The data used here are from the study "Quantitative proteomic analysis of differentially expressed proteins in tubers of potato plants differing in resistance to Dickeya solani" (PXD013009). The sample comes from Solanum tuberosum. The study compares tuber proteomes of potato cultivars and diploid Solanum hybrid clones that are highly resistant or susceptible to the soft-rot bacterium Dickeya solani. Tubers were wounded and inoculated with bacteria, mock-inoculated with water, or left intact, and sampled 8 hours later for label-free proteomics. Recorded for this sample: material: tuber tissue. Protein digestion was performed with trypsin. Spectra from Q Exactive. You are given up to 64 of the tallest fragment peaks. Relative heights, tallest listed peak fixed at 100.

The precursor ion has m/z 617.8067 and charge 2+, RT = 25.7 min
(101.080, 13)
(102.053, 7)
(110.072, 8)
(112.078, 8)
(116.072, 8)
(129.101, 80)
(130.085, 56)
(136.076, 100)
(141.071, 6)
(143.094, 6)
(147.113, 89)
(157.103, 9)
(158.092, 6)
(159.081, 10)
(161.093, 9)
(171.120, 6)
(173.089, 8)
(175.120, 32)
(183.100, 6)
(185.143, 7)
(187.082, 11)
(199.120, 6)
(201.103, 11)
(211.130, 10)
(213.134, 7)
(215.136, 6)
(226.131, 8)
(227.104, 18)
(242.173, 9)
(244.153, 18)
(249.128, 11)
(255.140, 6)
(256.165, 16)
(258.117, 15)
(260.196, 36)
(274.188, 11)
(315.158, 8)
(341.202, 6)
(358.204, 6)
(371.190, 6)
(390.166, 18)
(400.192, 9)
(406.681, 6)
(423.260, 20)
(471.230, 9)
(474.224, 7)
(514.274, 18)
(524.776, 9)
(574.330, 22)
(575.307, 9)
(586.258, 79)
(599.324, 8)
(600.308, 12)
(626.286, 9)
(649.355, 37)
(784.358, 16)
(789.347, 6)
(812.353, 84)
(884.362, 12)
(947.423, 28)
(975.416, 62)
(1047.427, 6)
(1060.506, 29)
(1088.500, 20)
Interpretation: GEQRDPEYLK (confident, 99%)
Chemical formula: C53H83N15O19; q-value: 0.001
Matched peaks:
| m/z | ion |
|---|---|
| 136.076 | imm Y |
| 147.113 | y1 |
| 812.353 | b7 |
| 129.101 | y1-H2O |
| 586.258 | b5 |
| 975.416 | b8 |
| 130.085 | y1-NH3 |
| 649.355 | y5 |
| 260.196 | y2 |
| 1060.506 | a9 |
| 947.423 | a8 |
| 1088.500 | b9 |
| 423.260 | y3 |
| 390.166 | int PEY |
| 227.104 | int PE |
| 784.358 | a7 |
| 471.230 | b4 |
| 400.192 | int QRD |
| 524.776 | y8 2+ |
| 406.681 | b7 2+ |